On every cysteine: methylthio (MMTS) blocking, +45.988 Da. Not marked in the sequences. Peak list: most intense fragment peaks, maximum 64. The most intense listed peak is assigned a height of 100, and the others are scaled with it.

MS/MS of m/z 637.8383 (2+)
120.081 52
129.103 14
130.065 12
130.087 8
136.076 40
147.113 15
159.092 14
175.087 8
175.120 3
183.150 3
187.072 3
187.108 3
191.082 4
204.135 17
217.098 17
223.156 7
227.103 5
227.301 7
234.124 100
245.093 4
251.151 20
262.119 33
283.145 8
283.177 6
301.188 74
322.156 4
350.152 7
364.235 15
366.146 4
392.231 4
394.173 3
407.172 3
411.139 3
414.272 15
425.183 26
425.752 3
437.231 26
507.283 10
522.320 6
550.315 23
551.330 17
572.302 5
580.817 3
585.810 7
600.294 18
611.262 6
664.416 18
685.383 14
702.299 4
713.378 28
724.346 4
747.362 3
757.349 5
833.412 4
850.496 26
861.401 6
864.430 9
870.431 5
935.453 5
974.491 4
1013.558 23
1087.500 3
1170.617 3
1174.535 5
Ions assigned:
m/z 147.11: y1 +K
m/z 204.14: y2 +G
m/z 301.19: y3 +P
m/z 414.27: y4 +L
m/z 551.33: y5 +H
m/z 664.42: y6 +L
m/z 850.50: y7 +W
m/z 425.75: y7++
m/z 1013.56: y8 +Y
m/z 507.28: y8++
m/z 580.82: y9++ +F
m/z 262.12: b2 +NF
m/z 425.18: b3 +Y
m/z 611.26: b4 +W
m/z 724.35: b5 +L
m/z 861.40: b6 +H
m/z 974.49: b7 +L
m/z 129.10: y1-H2O
m/z 130.09: y1-NH3
m/z 187.11: y2-NH3
m/z 283.18: y3-H2O
m/z 572.30: y9-NH3++
m/z 245.09: b2-NH3
m/z 407.17: b3-H2O
m/z 234.12: a2
m/z 833.41: a6
m/z 223.16: int(LH-CO)
m/z 251.15: int(LH)
m/z 322.16: int(YW-CO)
m/z 350.15: int(YW)
m/z 364.24: int(LHL)
m/z 437.23: int(WLH)
m/z 550.32: int(WLHL)
m/z 600.29: int(YWLH)
m/z 120.08: imm(F)
m/z 136.08: imm(Y)
m/z 159.09: imm(W)
Candidate: NFYWLHLPGK 0.99
Mods: none | Theoretical neutral mass: 1273.6608 Da | Error: +1.0 ppm | Share of listed intensity explained: 79% | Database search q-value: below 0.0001 | Measured neutral mass: 1273.662 Da

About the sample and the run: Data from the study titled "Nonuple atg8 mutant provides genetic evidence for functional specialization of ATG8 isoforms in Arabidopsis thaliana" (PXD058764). This one is from Arabidopsis thaliana. Experimental condition: strain: Col-0; material: seedlings, 7-day-old; extract: streptavidin pull-down of biotinylated proteins, on-bead trypsin digest. Digest: trypsin. Setup: Orbitrap Exploris 480, HCD.